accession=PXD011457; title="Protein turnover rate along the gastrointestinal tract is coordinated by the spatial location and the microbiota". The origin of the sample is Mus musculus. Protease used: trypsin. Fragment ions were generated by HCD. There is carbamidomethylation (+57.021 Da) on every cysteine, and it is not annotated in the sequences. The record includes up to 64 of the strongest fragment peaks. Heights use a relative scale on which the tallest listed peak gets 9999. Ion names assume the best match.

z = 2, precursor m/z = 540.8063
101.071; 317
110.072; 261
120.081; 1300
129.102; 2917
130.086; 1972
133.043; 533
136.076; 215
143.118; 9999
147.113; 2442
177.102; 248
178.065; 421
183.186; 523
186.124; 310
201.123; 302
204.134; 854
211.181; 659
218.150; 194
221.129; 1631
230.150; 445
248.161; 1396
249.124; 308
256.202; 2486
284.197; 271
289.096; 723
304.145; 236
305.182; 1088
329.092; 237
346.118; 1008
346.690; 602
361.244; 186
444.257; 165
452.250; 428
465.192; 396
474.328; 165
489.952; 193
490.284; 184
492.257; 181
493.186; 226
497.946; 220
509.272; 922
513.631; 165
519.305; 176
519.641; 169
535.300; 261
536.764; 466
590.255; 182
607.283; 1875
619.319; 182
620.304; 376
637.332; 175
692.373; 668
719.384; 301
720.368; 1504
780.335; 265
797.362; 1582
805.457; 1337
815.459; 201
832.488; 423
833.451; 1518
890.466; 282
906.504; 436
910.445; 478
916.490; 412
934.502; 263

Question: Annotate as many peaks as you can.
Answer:
147.113  y1
248.161  y2
361.244  y3
474.328  y4
832.488  y7
490.284  y8 2+
249.124  b2
492.257  b4
607.283  b5
304.145  b5 2+
720.368  b6
833.451  b7
934.502  b8
129.102  y1-H2O
130.086  y1-NH3
230.150  y2-H2O
815.459  y7-NH3
590.255  b5-NH3
916.490  b8-H2O
221.129  a2
692.373  a6
805.457  a7
906.504  a8
120.081  imm. F

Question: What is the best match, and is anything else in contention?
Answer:
  TFSRDILTK (firm)

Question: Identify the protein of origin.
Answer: Prenylcysteine oxidase 1 (Pcyox1, Q9CQF9), residues 407 to 415.

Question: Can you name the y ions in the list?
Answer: y1, y2, y3, y4, y7 and y8.

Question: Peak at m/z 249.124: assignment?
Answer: You are looking at b2 at m/z 249.124, which corresponds to the first 2 residues (TF), charge 1+.